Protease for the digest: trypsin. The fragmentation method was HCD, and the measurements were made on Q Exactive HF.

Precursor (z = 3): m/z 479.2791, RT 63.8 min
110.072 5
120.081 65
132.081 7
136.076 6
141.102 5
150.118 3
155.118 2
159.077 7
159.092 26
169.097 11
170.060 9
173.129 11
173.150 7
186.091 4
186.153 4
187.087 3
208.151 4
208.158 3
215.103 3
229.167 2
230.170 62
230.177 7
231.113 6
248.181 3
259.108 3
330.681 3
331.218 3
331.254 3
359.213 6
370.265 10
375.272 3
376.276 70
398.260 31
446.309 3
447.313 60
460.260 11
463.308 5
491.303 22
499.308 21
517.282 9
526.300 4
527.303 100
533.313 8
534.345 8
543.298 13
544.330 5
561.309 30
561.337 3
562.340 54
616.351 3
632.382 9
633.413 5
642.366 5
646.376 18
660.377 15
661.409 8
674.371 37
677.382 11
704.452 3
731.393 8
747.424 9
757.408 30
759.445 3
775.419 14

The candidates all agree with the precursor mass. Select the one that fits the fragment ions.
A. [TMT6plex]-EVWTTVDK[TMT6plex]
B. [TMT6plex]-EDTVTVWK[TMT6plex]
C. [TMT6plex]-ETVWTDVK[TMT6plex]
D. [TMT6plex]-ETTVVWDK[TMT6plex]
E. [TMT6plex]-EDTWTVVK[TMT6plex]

Option D. b and y ions matched to peaks: 3 for A, 3 for B, 3 for C, 8 for D and 2 for E.

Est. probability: 0.98
Assigned peaks: 376.276 y1; 230.170 intact tag; 561.309 b3; 159.092 immonium W; 491.303 y2; 660.377 b4; 543.298 b3-H2O; 677.382 y3; 460.260 b2; 632.382 a4; 533.313 a3; 359.213 b1; 642.366 b4-H2O; 759.445 b5; 331.218 a1; 330.681 y3-NH3 2+
Probably mixed in: [TMT6plex]-PAEFTVDAK[TMT6plex]/3 at m/z 479.28, with 398.260 b2; 447.313 y2; 527.303 b3; 562.340 y3; 661.409 y4; 674.371 b4; 775.419 b5